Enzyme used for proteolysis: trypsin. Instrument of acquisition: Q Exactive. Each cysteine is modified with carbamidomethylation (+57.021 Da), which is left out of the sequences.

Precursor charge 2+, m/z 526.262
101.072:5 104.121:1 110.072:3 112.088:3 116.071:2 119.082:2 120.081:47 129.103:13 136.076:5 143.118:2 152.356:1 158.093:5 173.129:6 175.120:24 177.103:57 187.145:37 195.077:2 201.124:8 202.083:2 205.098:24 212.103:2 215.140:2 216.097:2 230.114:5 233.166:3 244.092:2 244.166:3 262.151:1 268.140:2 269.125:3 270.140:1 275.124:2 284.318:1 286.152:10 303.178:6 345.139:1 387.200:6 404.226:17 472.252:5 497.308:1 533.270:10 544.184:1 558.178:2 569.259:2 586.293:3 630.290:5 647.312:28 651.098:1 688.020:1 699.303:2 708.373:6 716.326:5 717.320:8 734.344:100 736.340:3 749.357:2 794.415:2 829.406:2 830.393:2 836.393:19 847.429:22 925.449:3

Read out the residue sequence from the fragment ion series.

The precursor at m/z 526.262 with charge 2+ has a neutral mass of 1050.509 Da.

y series, C-terminal residue first, counted from water plus a proton (19.018):
y1 175.120: +156.102 = R
y2 303.178: +128.058 = Q
y3 404.226: +101.048 = T
y4 533.270: +129.044 = E
y5 647.312: +114.042 = N
y6 734.344: +87.032 = S
y7 847.429: +113.085 = L/I
Delta (MH+ - last y): 204.09 = a mass that would fit F + G

What the steps support is (204.09 Da)LSNETQR; they leave the rest open. I and L are not distinguished.

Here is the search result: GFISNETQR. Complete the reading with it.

Gap 204.09 -> GF (204.090)
Its calculated mass is 1050.509 Da, and the precursor gives 1050.509.

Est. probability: 0.99
Annotation: 175.120 -> y1; 303.178 -> y2; 404.226 -> y3; 533.270 -> y4; 647.312 -> y5; 734.344 -> y6; 847.429 -> y7; 205.098 -> b2; 158.093 -> y1-NH3; 286.152 -> y2-NH3; 717.320 -> y6-NH3; 387.200 -> b4-H2O; 630.290 -> b6-H2O; 177.103 -> a2; 173.129 -> int. IS-CO; 201.124 -> int. IS; 202.083 -> int. SN; 212.103 -> int. TQ-H2O; 216.097 -> int. NE-CO; 230.114 -> int. TQ; 244.092 -> int. NE; 345.139 -> int. NET; 101.072 -> imm Q; 112.088 -> imm R-NH3; 120.081 -> imm F